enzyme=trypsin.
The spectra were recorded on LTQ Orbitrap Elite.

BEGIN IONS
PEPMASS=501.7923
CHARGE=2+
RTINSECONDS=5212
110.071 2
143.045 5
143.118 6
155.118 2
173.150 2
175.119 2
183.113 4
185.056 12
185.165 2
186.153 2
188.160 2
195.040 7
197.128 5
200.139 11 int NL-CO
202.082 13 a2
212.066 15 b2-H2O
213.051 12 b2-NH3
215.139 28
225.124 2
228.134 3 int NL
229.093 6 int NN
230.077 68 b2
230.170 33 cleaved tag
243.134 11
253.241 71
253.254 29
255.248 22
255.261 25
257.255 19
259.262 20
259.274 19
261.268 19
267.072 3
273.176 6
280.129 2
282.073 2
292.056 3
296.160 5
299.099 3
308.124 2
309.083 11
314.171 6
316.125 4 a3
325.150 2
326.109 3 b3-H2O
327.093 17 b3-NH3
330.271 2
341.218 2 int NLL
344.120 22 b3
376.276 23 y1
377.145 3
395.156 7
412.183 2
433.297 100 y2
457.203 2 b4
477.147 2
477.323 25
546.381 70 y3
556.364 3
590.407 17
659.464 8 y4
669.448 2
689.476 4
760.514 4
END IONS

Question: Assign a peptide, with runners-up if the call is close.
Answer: DNNLLGK[TMT6plex]
P(correct): 0.98